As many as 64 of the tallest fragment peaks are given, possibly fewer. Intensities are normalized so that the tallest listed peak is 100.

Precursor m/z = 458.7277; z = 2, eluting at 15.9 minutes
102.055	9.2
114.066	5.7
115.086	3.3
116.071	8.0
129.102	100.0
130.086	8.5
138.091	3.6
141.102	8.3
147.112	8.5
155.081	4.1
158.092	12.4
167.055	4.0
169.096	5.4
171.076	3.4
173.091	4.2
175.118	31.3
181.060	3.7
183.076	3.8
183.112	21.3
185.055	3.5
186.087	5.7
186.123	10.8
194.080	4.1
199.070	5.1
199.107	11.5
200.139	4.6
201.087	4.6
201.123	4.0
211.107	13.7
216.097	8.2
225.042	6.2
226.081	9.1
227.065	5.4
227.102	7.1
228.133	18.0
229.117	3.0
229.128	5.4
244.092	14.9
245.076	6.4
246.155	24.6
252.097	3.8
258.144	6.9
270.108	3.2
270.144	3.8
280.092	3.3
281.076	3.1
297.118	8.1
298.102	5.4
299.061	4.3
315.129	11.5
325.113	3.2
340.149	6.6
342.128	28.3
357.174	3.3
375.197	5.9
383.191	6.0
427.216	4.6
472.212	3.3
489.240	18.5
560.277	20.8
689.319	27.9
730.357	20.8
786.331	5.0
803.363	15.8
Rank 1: LNEANEAR (confidence 99%)
Elemental formula: C36H61N13O15; Theoretical neutral mass: 915.4410 Da; Mass error: -0.2 ppm; Explained intensity: 38%; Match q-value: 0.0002; Protein: BMA-LMN-1, isoform c (Bma-lmn-1, A0A1I9G628); Location: 296-303; Precursor neutral mass: 915.441 Da
Fragment ions:
imm E	102.055
y1-NH3	158.092
y1	175.118
a2	200.139
b2-NH3	211.107
b2	228.133
y2-NH3	229.128
y2	246.155
int NEA-H2O	297.118
int NEA	315.129
b3-NH3	340.149
b3	357.174
y3	375.197
y4-NH3	472.212
y4	489.240
y5	560.277
y6	689.319
y7-NH3	786.331
y7	803.363

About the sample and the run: Species of origin: Brugia malayi. Conditions of this sample: material: whole worms; time: adult male; treatment: PNGase F deglycosylation in 18O water; extract: total tryptic peptides (no enrichment). The digest was prepared with trypsin. Spectra were acquired on Q Exactive.